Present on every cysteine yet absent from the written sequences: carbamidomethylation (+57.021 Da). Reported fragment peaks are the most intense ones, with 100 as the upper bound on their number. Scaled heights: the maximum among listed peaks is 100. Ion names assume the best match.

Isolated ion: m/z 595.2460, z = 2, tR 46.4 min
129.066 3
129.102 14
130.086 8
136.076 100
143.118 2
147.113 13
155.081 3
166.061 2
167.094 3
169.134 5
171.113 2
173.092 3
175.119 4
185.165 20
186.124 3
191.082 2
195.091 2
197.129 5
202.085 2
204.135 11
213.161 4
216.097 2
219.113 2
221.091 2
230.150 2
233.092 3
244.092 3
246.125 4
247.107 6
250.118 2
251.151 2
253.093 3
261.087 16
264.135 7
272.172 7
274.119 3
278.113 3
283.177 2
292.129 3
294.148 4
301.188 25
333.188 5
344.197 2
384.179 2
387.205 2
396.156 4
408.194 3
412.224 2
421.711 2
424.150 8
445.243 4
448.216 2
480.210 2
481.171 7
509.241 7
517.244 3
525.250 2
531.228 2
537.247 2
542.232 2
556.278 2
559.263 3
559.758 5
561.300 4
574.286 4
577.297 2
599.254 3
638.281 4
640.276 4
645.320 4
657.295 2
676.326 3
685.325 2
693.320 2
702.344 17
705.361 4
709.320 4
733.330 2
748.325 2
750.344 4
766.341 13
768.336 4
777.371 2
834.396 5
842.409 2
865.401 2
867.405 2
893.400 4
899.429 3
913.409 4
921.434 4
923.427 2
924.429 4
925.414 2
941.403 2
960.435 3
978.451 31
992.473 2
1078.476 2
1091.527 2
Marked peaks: 147.113 y1, 294.148 y2, 408.194 y3, 509.241 y4, 638.281 y5, 709.320 y6, 766.341 y7, 261.087 b2, 424.150 b3, 481.171 b4, 129.102 y1-18, 130.086 y1-17, 230.150 y2-64, 445.243 y4-64, 574.286 y5-64, 645.320 y6-64, 702.344 y7-64, 748.325 y7-18, 865.401 y8-64, 233.092 a2, 396.156 a3, 292.129 int YGA, 136.076 imm. Y
Possible sequences:
1) YN(-nh3)YGAETNM(ox)K - more likely than not
Precursor neutral mass: 1188.477 Da

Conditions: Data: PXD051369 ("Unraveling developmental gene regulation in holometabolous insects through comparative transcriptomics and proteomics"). The sample comes from Bombyx mori. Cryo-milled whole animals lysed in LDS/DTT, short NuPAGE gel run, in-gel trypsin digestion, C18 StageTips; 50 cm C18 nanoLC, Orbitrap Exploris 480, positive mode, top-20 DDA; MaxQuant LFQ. Experimental condition: material: whole animal; time: egg, freshly laid (white); stage: egg. The proteins underwent trypsin digestion. Instrument: Orbitrap Exploris 480; fragmentation: HCD.